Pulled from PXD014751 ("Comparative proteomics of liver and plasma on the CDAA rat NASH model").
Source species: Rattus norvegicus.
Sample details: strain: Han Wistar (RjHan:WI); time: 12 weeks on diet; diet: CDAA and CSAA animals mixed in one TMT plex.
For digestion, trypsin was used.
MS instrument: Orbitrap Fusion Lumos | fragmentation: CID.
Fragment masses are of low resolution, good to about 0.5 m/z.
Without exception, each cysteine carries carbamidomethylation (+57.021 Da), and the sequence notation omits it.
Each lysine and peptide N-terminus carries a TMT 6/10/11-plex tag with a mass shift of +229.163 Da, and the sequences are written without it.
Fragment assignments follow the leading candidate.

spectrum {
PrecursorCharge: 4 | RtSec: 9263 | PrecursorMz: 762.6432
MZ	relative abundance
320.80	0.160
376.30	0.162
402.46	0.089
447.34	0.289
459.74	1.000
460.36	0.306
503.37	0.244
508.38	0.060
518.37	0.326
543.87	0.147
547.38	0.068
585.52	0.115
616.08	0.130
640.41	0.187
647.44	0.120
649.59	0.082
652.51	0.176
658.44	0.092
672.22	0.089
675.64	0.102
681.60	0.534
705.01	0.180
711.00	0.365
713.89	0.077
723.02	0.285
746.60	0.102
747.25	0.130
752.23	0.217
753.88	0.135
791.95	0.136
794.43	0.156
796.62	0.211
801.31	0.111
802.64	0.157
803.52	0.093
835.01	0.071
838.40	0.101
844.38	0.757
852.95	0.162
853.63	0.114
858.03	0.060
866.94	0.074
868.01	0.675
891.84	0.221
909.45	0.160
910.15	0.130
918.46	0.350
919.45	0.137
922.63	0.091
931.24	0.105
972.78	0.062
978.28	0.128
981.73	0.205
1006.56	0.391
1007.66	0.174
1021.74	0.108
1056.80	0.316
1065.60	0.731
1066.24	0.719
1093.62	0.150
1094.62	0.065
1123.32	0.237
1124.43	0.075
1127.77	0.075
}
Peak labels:
- y1, 376.30
- y2, 447.34
- y3, 518.37
- y4, 647.44
- y5, 794.43
- y7, 1006.56
- y8, 1093.62
- y8++, 547.38
- y9++, 616.08
- y12++, 802.64
- y13++, 866.94
- y14++, 931.24
- y15++, 981.73
- y17++, 1065.60
- y17+++, 711.00
- y18++, 1123.32
- b3, 503.37
- b4, 640.41
- b4++, 320.80
- b5++, 402.46
- b6, 918.46
- b6++, 459.74
- b7++, 508.38
- b8++, 543.87
- b10++, 658.44
- b11++, 723.02
- b12++, 796.62
- b13++, 852.95
- b15++, 978.28
- b16++, 1021.74
- b16+++, 681.60
- b18++, 1127.77
- b21+++, 868.01
- y13-H2O++, 858.03
- y6 or b14++, 909.45
- b6 M+1, 919.45
- y7 M+1, 1007.66
- y8 M+1, 1094.62
Suggested sequence: TTAHYDPATQEFILHSPDFEAAK
How sure: 99%
Alternatives: nothing close
Calculated monoisotopic mass: 3046.5442 Da | Mass error: -0.2 ppm | Explained intensity: 65% | Cleavages seen: 19 of 22 | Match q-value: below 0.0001 | Protein: Peroxisomal acyl-coenzyme A oxidase 3 (Acox3, Q63448) | Organism: Rattus norvegicus